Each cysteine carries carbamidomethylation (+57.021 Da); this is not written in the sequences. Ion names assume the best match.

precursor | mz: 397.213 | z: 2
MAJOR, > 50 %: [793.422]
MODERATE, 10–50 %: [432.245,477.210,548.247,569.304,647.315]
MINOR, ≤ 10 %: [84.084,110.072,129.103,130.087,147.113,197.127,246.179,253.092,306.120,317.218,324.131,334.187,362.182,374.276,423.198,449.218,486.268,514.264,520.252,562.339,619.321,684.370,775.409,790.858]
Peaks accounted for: immonium H at 110.072 | y1-H2O at 129.103 | y1-NH3 at 130.087 | y1 at 147.113 | a2 at 197.127 | y2 at 246.179 | internal HD at 253.092 | y3 at 317.218 | internal HDA at 324.131 | a3 at 334.187 | b3 at 362.182 | internal HDAV at 423.198 | y4 at 432.245 | a4 at 449.218 | b4 at 477.210 | a5 at 520.252 | b5 at 548.247 | y5 at 569.304 | a6 at 619.321 | b6 at 647.315 | prec at 793.422
Top hit: (pyro)-QLHDAVK
Estimated confidence: 99%
PTMs: cyclisation to pyroglutamate on the N-terminus
Calculated mass: 792.4130 Da
Share of listed intensity explained: 92%
Bonds covered: 5 of 6
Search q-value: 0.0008
Protein: Chaperonin GroEL (groEL, P42383)
Measured neutral mass: 792.411 Da
Order not shown by the fragments: Q1-L2
Further peaks fit a co-eluting peptide: VREELGMVKK, charge 3, m/z 396.90; its peaks: y3 at 374.276 | b4 at 514.264 | y5 at 562.339 | b6 at 684.370

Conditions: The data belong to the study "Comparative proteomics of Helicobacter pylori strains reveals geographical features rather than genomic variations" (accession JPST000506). The sample: organism: Helicobacter pylori. Proteins were proteolysed with trypsin.